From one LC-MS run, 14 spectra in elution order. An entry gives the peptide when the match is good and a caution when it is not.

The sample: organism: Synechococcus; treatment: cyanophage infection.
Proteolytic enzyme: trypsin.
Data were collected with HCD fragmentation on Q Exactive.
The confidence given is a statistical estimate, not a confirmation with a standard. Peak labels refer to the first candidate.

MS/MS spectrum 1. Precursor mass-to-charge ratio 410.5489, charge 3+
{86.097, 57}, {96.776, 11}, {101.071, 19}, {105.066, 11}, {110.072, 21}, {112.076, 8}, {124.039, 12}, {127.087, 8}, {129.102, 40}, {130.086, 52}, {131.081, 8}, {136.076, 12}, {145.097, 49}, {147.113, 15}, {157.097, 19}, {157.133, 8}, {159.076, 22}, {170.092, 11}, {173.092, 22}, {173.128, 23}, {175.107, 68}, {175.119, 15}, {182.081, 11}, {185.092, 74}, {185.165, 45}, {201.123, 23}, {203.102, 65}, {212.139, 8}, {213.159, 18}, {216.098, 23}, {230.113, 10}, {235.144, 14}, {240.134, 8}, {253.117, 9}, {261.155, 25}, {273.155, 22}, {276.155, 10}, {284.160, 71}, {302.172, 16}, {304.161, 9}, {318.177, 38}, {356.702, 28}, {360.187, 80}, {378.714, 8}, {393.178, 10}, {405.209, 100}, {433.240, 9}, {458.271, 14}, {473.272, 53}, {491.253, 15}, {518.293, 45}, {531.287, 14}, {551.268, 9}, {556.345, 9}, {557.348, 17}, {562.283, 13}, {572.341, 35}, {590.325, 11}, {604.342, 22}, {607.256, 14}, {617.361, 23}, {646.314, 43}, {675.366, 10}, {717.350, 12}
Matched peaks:
86.10  L/I immonium
110.07  H immonium
129.10  y1-H2O+
130.09  y1-NH3+
147.11  y1+
173.09  y4-NH3++
433.24  y5+
551.27  y11++
562.28  y6+
675.37  y7+
Sequences that fit:
1. KASMHLEAGASK (80%)
2. other (20%)

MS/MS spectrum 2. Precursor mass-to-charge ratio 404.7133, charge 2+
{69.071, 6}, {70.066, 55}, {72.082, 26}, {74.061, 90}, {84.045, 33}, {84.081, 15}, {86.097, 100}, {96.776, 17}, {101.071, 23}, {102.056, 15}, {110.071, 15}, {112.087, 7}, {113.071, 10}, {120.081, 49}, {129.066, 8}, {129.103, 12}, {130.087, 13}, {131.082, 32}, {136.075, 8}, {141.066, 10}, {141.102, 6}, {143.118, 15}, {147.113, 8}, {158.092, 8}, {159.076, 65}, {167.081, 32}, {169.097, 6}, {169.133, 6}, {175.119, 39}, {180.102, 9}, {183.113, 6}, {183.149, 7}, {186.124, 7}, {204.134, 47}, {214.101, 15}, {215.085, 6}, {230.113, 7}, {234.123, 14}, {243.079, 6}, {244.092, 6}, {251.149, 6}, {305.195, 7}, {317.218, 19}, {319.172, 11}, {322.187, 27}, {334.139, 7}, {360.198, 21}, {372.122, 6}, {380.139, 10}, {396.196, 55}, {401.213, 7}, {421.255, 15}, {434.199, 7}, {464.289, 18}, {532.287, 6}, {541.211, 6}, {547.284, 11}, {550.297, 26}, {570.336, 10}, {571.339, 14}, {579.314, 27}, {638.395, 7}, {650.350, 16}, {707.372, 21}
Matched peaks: no assignments
Sequences that fit: not identified

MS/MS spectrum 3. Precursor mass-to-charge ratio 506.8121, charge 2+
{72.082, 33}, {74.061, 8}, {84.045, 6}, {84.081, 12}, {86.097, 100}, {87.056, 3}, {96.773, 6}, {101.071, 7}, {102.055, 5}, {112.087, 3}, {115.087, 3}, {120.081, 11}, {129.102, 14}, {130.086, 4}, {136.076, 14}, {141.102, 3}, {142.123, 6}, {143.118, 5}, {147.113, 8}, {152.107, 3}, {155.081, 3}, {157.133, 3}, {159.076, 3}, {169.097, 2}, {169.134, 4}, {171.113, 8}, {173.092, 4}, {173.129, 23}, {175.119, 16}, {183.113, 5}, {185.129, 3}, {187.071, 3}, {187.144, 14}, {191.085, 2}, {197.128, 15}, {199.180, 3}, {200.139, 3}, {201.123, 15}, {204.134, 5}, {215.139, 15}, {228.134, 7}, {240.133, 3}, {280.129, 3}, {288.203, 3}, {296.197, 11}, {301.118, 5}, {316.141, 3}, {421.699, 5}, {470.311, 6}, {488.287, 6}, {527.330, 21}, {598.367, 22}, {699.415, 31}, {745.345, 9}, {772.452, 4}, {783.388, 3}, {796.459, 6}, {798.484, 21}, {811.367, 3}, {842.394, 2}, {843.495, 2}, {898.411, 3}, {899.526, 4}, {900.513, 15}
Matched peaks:
72.08  V immonium
74.06  T immonium
86.10  L/I immonium
112.09  R-NH3 immonium
155.08  internal GP
173.09  internal TA
173.13  internal TV-CO
175.12  y1+
183.11  internal TV-H2O
187.14  a2+
197.13  b2-H2O+
201.12  internal TV
215.14  b2+
296.20  b3-H2O+
470.31  y4+
527.33  y5+
598.37  y6+
699.42  y7+
798.48  y8+
899.53  y9+
Sequences that fit:
1. LTVTAGPVVR (99%)

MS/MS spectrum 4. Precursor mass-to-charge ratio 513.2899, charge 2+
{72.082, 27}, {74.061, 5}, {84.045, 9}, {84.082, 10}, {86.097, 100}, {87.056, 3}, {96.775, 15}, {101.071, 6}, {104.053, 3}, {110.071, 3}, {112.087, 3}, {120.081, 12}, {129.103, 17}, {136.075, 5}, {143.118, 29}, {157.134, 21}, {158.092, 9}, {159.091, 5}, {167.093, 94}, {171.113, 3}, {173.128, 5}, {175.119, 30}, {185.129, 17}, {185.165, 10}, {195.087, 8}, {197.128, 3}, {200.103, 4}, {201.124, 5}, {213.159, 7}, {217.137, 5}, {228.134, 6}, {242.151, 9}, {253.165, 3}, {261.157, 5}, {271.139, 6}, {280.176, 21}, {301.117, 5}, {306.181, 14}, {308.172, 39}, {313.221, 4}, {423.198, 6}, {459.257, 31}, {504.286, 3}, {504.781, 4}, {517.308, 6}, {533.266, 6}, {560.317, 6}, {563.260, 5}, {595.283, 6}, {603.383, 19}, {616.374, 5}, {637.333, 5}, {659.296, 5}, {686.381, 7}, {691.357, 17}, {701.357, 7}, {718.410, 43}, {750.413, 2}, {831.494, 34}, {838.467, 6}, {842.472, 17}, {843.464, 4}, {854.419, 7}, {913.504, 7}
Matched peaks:
74.06  T immonium
86.10  L/I immonium
110.07  H immonium
112.09  R-NH3 immonium
158.09  y1-NH3+
167.09  a1+
175.12  y1+
280.18  a2+
308.17  b2+
423.20  b3+
504.29  p-H2O++
504.78  p-NH3++
603.38  y5+
637.33  b5+
718.41  y6+
750.41  b6+
831.49  y7+
Sequences that fit:
1. H[+57.0215]LDLTLTR (75%)
2. [+57.0215]-HLDLTLTR (15%)
Too few site-determining ions to place the modification firmly.

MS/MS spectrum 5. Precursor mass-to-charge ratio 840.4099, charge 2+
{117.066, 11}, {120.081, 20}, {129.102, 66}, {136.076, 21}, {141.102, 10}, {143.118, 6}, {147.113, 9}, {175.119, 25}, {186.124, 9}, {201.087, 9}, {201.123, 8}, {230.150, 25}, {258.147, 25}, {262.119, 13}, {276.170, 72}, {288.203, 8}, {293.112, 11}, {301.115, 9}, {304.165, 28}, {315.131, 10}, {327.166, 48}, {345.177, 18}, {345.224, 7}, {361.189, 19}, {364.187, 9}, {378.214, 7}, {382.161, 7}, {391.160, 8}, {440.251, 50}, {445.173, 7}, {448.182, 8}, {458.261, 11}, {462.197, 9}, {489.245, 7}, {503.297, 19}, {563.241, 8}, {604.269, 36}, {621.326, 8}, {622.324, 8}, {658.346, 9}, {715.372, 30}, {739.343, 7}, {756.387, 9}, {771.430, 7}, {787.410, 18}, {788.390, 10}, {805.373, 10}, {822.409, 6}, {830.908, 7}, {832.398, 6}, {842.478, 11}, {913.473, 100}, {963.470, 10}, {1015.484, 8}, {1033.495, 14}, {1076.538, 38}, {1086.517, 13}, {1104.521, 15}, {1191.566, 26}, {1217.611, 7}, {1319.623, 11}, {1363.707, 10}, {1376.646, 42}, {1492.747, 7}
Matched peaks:
120.08  F immonium
129.10  a1+
136.08  Y immonium
175.12  y1+
276.17  a2+
288.20  y2+
301.12  internal GQD
304.17  b2+
345.22  y3+
361.19  b3+
448.18  internal FGQD
489.25  b4+
503.30  y5+
604.27  b5+
715.37  y7+
913.47  y9+
1076.54  y10+
1191.57  y11+
1319.62  y12+
1376.65  y13+
Sequences that fit:
1. [+57.0215]-VFGQDYPTPDGTGIR (70%)
2. other (30%)

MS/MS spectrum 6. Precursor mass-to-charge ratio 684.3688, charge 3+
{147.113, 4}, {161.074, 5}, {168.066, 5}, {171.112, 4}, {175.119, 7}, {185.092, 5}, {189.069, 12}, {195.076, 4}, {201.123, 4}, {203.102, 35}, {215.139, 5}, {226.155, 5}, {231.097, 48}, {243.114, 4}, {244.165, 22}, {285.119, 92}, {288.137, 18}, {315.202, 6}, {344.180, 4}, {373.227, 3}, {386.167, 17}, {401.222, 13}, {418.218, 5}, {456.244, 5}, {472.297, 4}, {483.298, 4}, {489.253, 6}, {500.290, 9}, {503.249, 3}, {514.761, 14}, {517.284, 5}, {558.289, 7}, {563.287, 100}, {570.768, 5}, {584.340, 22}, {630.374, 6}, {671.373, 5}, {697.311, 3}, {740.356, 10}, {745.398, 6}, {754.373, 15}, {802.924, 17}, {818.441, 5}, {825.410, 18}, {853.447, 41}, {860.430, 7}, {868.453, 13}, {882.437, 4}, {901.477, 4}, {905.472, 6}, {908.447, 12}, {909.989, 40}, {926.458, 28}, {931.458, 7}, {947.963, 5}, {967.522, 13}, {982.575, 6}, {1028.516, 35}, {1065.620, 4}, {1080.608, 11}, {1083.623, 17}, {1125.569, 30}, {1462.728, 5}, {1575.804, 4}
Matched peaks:
147.11  y1+
203.10  a2+
226.16  y2-H2O+
231.10  b2+
244.17  y2+
315.20  y3+
344.18  b3+
558.29  y5+
671.37  y6+
802.92  y15++
818.44  y7+
853.45  y16++
901.48  y17-NH3++
905.47  y8+
909.99  y17++
Sequences that fit:
1. TEITGSRLTNASFINEAPK at M+2 (90%)

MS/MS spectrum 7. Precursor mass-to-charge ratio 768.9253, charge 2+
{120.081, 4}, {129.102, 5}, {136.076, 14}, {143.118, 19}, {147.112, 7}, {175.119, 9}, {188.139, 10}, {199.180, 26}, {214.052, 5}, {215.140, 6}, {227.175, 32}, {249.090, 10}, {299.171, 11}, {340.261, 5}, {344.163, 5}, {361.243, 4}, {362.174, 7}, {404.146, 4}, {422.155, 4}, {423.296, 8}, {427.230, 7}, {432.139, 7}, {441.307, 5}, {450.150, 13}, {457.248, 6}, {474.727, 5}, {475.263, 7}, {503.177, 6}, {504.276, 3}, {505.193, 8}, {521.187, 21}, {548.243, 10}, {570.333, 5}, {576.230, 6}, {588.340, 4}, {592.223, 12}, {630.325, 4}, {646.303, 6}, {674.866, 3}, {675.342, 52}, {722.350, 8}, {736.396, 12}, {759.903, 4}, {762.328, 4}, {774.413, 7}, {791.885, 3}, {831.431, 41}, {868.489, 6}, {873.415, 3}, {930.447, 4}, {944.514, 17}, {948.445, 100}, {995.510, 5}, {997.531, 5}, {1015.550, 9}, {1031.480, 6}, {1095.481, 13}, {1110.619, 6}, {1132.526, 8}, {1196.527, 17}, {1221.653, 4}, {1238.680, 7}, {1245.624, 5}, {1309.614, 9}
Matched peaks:
129.10  y1-H2O+
143.12  a1+
147.11  y1+
299.17  b2+
361.24  y3+
427.23  b3+
630.33  b10-H2O++
674.87  y11-H2O++
868.49  y7+
997.53  y8+
1110.62  y9+
1221.65  y10-NH3+
1238.68  y10+
Sequences that fit:
1. [+57.0215]-LQQLEHELQTLK (40%)
2. other (60%)

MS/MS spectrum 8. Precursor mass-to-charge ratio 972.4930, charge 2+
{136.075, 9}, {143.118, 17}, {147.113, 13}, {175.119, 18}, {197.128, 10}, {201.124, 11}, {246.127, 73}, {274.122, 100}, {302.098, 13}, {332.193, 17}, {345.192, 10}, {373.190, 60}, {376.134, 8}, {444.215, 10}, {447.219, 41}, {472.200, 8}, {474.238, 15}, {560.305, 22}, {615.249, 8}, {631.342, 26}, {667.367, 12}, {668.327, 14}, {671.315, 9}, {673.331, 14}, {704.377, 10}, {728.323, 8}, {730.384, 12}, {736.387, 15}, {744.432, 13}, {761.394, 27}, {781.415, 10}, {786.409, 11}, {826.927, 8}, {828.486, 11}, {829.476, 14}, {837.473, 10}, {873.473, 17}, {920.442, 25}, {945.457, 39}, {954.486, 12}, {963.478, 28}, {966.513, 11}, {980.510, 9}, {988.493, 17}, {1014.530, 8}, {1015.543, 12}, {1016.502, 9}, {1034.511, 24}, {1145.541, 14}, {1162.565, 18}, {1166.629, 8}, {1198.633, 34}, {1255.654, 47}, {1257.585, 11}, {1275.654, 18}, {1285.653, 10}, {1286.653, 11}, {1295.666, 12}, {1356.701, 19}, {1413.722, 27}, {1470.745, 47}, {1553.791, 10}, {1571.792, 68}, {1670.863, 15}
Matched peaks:
136.08  Y immonium
175.12  y1+
197.13  b2-H2O+
667.37  y5+
837.47  y7+
963.48  p-H2O++
1166.63  y10+
1295.67  y11+
Sequences that fit:
1. LTGDYVEDTIAVAH[+57.0215]NLR (35%)
2. other (65%)

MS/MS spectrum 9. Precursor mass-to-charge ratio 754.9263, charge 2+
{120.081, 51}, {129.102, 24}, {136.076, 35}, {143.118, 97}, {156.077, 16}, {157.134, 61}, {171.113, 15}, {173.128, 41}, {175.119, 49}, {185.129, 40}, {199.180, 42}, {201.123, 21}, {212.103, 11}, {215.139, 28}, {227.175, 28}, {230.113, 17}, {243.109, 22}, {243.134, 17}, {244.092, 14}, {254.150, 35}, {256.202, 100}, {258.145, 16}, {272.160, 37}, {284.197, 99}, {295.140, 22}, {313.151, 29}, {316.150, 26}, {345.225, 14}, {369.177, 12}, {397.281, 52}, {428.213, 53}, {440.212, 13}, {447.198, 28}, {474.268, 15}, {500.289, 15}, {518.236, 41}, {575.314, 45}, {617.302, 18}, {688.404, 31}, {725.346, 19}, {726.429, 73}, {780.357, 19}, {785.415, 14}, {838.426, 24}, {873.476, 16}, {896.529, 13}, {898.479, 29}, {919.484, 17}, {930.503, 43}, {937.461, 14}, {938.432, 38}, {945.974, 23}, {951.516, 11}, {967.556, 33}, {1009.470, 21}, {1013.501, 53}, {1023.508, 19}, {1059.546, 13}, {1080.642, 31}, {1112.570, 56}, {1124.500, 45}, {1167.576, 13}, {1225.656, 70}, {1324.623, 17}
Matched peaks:
143.12  a1+
171.11  b1+
175.12  y1+
256.20  a2+
284.20  b2+
397.28  b3+
726.43  y7+
898.48  y9+
1013.50  y10+
1112.57  y11+
1225.66  y12+
Sequences that fit:
1. [+57.0215]-ILLVDGDPLGAVNR (85%)
2. other (15%)

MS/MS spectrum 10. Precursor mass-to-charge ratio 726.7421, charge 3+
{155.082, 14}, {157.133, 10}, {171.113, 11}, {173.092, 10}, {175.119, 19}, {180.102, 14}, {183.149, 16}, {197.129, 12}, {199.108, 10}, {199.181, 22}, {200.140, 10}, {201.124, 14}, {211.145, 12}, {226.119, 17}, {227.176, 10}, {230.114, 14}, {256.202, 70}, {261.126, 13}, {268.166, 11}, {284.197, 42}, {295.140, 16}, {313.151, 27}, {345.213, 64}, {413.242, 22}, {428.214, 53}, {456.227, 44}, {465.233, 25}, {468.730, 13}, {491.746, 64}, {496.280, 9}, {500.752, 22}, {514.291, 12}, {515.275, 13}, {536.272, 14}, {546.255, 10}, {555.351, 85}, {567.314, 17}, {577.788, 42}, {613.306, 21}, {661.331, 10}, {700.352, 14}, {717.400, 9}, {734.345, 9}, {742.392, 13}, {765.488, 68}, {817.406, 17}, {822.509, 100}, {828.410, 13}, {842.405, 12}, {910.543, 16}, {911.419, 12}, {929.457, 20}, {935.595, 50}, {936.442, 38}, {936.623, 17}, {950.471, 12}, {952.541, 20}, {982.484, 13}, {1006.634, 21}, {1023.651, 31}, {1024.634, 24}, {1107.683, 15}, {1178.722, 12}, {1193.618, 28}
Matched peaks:
155.08  internal GP
171.11  b1+
173.09  internal TA
183.15  internal PI-CO
199.11  internal PT
211.15  internal PI
230.11  internal QT
256.20  a2+
268.17  internal IGP
284.20  b2+
345.21  y3+
413.24  b3+
496.28  b4-H2O+
514.29  b4+
555.35  y5+
567.31  b5-H2O+
700.35  b6+
765.49  y7+
822.51  y8+
828.41  b7+
929.46  b8+
935.60  y9+
982.48  b9-H2O+
1006.63  y10+
1107.68  y11+
1178.72  y12+
Sequences that fit:
1. [+57.0215]-IIETADQTAATAIGPIPLPTK (80%)
2. other (20%)

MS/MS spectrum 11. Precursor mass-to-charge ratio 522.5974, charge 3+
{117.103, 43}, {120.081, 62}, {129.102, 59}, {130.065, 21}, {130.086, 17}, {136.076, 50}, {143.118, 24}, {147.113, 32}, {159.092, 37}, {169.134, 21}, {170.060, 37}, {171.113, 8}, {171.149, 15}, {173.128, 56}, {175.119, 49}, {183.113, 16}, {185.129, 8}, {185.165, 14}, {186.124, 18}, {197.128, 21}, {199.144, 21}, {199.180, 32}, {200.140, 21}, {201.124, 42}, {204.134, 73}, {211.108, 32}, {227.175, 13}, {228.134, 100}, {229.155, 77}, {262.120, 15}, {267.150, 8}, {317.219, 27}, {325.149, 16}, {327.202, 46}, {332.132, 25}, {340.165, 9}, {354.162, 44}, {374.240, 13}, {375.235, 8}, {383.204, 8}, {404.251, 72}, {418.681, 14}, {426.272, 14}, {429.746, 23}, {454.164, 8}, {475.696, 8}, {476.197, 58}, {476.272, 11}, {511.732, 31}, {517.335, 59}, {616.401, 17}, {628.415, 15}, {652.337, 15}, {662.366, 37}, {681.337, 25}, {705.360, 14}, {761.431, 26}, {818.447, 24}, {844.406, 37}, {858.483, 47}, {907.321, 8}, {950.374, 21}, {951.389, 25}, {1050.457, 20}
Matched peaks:
129.10  y1-H2O+
130.09  y1-NH3+
147.11  y1+
186.12  y2-H2O+
200.14  a2+
204.13  y2+
211.11  b2-NH3+
228.13  b2+
317.22  y3+
327.20  b3+
404.25  y4+
426.27  b4+
517.34  y5+
616.40  y6+
950.37  b8+
Sequences that fit:
1. VQVVLNEDVLSLGK with an iron(III) ion in place of three protons (+52.911 Da); the site is not settled (90%)

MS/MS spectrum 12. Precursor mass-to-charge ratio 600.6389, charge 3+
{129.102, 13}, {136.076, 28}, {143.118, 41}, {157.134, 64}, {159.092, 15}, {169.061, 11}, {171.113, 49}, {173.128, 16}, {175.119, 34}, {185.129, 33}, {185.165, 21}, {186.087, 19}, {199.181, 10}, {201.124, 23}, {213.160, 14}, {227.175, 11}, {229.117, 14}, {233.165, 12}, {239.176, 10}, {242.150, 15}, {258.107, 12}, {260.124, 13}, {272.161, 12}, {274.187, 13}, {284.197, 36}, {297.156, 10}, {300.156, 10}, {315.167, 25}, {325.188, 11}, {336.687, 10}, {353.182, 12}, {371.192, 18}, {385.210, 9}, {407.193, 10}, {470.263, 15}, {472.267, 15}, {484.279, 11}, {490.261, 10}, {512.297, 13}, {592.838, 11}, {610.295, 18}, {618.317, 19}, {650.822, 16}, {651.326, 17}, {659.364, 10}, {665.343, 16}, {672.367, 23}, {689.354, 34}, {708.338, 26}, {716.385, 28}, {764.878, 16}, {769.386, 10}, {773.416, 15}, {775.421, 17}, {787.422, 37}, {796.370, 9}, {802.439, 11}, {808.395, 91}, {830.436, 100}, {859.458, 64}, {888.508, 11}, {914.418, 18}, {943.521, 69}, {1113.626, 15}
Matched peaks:
136.08  Y immonium
157.13  a2+
175.12  y1+
185.13  b2+
272.16  b3+
385.21  y7-H2O++
512.30  y4+
659.36  y5+
708.34  y13++
716.39  y6+
764.88  y14++
787.42  y7+
808.40  y15++
914.42  b9+
Sequences that fit:
1. ALSIDAGTYVAGFSHLR, carrying a sodium ion in place of a proton (+21.982 Da) at an undetermined site (90%)

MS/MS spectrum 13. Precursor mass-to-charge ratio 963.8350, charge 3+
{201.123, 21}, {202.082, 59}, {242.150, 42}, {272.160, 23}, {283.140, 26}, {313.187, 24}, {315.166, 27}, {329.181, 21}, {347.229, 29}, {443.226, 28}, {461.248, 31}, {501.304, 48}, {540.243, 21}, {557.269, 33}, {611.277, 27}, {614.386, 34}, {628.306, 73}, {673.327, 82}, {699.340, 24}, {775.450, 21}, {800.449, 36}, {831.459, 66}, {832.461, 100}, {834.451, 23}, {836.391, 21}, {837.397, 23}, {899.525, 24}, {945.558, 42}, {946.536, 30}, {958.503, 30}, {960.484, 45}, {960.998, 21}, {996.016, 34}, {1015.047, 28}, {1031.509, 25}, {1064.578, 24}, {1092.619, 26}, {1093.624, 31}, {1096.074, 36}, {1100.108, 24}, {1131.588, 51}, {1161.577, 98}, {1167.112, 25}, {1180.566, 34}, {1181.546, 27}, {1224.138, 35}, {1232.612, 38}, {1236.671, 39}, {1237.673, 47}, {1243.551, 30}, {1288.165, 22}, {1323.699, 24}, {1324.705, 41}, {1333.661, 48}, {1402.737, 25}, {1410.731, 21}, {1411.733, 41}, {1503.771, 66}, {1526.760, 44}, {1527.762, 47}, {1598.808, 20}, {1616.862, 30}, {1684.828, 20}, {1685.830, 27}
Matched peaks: no assignments
Sequences that fit: no peptide assigned

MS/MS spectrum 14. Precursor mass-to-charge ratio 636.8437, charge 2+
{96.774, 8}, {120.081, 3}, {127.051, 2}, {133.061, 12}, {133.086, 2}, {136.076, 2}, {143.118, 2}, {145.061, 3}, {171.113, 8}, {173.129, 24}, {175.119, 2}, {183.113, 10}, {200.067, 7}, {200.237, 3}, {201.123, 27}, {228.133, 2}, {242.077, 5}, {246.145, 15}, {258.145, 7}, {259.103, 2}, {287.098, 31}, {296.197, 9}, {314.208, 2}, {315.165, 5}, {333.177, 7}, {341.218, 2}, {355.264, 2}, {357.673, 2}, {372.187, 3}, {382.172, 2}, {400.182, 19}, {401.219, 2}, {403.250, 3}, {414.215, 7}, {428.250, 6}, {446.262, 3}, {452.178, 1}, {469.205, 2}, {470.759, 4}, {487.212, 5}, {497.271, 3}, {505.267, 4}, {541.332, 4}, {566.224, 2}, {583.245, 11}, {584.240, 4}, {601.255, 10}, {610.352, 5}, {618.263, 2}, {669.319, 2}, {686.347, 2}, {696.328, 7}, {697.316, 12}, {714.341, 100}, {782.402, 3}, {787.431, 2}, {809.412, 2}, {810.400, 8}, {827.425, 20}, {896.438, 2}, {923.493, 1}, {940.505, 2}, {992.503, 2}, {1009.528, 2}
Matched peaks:
133.06  y2+
143.12  internal LG-CO
145.06  a1+
171.11  internal LG
173.13  internal LS-CO
183.11  internal LS-H2O
201.12  internal LS
228.13  y3-H2O+
246.15  y3+
258.15  internal SLG
259.10  a2+
287.10  b2+
296.20  internal LLS-H2O
314.21  internal LLS
315.17  y4-H2O+
333.18  y4+
341.22  internal NLL
372.19  a3+
382.17  b3-H2O+
400.18  b3+
428.25  y5-H2O+
446.26  y5+
469.21  b4-H2O+
487.21  b4+
541.33  y6-H2O+
583.25  b5-H2O+
601.26  b5+
686.35  a6+
696.33  b6-H2O+
697.32  b6-NH3+
714.34  b6+
809.41  b7-H2O+
810.40  b7-NH3+
827.43  b7+
940.51  b8+
1009.53  b9-H2O+
Sequences that fit:
1. [+57.0215]-DNLSNLLLSLGG (35%)
2. D[+57.0215]NLSNLLLSLGG (30%)
3. other (35%)
Too few site-determining ions to place the modification firmly.